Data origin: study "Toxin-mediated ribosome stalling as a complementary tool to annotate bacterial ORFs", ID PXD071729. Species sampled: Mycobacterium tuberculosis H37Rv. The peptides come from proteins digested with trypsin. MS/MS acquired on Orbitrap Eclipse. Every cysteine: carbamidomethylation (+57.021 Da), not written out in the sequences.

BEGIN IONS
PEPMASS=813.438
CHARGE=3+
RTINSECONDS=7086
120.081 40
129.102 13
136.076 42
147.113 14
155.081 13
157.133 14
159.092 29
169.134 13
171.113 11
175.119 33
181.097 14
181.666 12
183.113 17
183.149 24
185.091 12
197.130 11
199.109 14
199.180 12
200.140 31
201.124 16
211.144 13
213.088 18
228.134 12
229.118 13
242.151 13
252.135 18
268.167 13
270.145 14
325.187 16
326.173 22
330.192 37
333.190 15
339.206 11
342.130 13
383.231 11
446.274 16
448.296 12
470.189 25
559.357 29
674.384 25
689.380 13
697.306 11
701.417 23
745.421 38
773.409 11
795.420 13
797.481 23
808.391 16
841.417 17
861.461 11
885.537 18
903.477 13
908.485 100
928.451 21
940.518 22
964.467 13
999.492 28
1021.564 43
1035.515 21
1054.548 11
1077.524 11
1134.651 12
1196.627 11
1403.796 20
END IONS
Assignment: NLPDEQPGLAPTALIYADLLASR
Confidence: almost certain, 99%
Mods: none
Elemental formula: C109H176N28O35
Matched intensity: 49%
Bond coverage: 14 of 22
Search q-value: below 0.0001
From protein: Uncharacterized protein (Rv0837c, I6Y4Y1)
Taxon: Mycobacterium tuberculosis
Precursor neutral mass: 2437.292 Da
Matched peaks:
136.076  imm Y
175.119  y1
200.140  a2
228.134  b2
242.151  internal GLA
252.135  internal APT-H2O
268.167  internal PGL
270.145  internal APT
325.187  b3
326.173  internal LPD
333.190  y3
339.206  internal PGLA
342.130  internal PDE
383.231  internal LAPT
446.274  y4
470.189  internal PDEQ
559.357  y5
674.384  y6
697.306  b6
745.421  y7
908.485  y8
964.467  b9
1021.564  y9
1035.515  b10
1134.651  y10
1403.796  y13